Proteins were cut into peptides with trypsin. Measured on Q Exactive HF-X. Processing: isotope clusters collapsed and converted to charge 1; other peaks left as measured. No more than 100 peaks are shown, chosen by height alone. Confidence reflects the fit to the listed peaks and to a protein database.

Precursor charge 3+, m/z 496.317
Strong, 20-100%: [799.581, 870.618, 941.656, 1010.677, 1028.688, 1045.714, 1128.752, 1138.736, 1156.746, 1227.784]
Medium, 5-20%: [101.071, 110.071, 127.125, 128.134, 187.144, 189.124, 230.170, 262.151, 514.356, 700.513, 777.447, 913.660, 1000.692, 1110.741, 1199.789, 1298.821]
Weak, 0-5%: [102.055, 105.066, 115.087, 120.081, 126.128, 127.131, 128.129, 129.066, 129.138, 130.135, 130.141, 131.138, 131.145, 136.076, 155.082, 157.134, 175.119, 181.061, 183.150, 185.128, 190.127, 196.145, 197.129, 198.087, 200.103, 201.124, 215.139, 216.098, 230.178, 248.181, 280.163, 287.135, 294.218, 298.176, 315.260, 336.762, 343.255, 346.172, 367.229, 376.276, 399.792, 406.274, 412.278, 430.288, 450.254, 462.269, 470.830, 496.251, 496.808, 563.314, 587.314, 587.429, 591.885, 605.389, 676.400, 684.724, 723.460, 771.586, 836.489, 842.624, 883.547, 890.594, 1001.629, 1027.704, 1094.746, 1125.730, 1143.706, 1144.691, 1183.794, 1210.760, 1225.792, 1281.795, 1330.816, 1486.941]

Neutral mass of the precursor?
1485.929 Da, the result of (m/z minus 1.00728) times 3.

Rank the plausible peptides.
[+229.1629]-K[+229.1629]LVAASQAALG (confident, 99%)

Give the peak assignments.
189.12 -> y2 | 587.43 -> b1 | 294.22 -> b1^2+ | 700.51 -> b2 | 799.58 -> b3 | 870.62 -> b4 | 941.66 -> b5 | 1028.69 -> b6 | 1156.75 -> b7 | 1227.78 -> b8 | 1298.82 -> b9 | 1010.68 -> b6-H2O | 1138.74 -> b7-H2O | 1210.76 -> b8-NH3 | 605.39 -> b8-H2O^2+ | 1281.80 -> b9-NH3 | 771.59 -> a3 | 842.62 -> a4 | 913.66 -> a5 | 1000.69 -> a6 | 1128.75 -> a7 | 1199.79 -> a8 | 1486.94 -> prec | 157.13 -> internal AL-CO | 185.13 -> internal AL | 198.09 -> internal SQ-H2O | 200.10 -> internal QA | 216.10 -> internal SQ | 287.14 -> internal ASQ | 101.07 -> Imm-Q | 230.17 -> cleaved tag | 126.13 -> reporter | 127.13 -> reporter | 127.13 -> reporter | 128.13 -> reporter | 128.13 -> reporter | 129.14 -> reporter | 130.14 -> reporter | 130.14 -> reporter | 131.14 -> reporter | 131.15 -> reporter | 190.13 -> y2 iso1

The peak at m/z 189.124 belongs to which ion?
The m/z 189.124 peak is y2, meaning the last 2 residues (LG), charge 1+.

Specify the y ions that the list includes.
y2.